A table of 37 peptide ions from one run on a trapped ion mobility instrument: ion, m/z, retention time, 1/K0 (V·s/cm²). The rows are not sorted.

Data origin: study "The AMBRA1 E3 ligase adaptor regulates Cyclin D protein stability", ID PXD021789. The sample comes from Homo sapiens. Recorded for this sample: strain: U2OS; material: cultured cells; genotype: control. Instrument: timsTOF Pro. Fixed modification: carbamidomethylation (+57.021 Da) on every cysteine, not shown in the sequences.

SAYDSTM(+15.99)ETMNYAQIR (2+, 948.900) RT 16.9 min; 1/K0 = 1.120
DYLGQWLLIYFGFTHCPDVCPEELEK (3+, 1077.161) RT 43.0 min; 1/K0 = 1.088
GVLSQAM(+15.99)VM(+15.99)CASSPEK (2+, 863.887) RT 12.8 min; 1/K0 = 1.083
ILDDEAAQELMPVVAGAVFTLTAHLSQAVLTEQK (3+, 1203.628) RT 47.1 min; 1/K0 = 1.245
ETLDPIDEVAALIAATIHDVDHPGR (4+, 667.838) RT 46.9 min; 1/K0 = 0.924
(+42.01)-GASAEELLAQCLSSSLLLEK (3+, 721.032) RT 38.4 min; 1/K0 = 0.883
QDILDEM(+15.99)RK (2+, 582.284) RT 6.9 min; 1/K0 = 0.910
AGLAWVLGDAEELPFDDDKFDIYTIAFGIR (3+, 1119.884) RT 42.8 min; 1/K0 = 1.124
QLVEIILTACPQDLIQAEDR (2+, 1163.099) RT 33.2 min; 1/K0 = 1.263
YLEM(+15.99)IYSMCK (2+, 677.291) RT 18.3 min; 1/K0 = 0.971
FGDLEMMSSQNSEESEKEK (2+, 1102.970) RT 17.7 min; 1/K0 = 1.205
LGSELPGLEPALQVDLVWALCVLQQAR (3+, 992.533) RT 47.0 min; 1/K0 = 1.208
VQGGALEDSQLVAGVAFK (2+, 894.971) RT 24.1 min; 1/K0 = 1.135
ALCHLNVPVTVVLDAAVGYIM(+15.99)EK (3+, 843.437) RT 37.8 min; 1/K0 = 0.983
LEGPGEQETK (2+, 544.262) RT 3.2 min; 1/K0 = 0.860
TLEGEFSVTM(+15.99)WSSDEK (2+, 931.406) RT 22.3 min; 1/K0 = 1.136
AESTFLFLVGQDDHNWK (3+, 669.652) RT 27.1 min; 1/K0 = 0.926
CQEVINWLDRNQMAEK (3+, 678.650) RT 23.8 min; 1/K0 = 0.885
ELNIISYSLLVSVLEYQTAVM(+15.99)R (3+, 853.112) RT 44.5 min; 1/K0 = 1.066
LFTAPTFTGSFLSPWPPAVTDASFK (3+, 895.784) RT 37.9 min; 1/K0 = 1.001
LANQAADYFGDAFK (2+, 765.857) RT 22.4 min; 1/K0 = 1.042
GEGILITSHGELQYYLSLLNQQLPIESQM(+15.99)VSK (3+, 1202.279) RT 37.9 min; 1/K0 = 1.157
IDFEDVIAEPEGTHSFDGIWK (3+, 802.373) RT 30.4 min; 1/K0 = 0.953
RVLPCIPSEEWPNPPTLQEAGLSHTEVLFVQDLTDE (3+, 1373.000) RT 36.3 min; 1/K0 = 1.241
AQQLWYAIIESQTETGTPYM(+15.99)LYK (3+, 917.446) RT 33.4 min; 1/K0 = 1.018
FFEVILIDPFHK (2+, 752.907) RT 33.0 min; 1/K0 = 1.087
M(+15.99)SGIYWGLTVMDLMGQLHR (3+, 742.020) RT 38.1 min; 1/K0 = 1.000
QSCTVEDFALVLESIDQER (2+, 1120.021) RT 36.0 min; 1/K0 = 1.234
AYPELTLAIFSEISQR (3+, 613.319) RT 36.1 min; 1/K0 = 0.911
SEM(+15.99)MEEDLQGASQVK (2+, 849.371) RT 11.9 min; 1/K0 = 1.050
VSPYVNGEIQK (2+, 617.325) RT 14.3 min; 1/K0 = 0.950
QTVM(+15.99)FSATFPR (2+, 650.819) RT 19.4 min; 1/K0 = 0.954
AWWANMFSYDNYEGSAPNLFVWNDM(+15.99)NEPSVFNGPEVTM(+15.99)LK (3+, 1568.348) RT 40.6 min; 1/K0 = 1.250
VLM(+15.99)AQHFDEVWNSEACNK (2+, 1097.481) RT 18.8 min; 1/K0 = 1.243
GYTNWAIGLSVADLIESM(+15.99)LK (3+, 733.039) RT 42.1 min; 1/K0 = 0.946
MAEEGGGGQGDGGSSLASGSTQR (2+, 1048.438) RT 7.5 min; 1/K0 = 1.149
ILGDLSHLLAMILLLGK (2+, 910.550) RT 47.0 min; 1/K0 = 1.201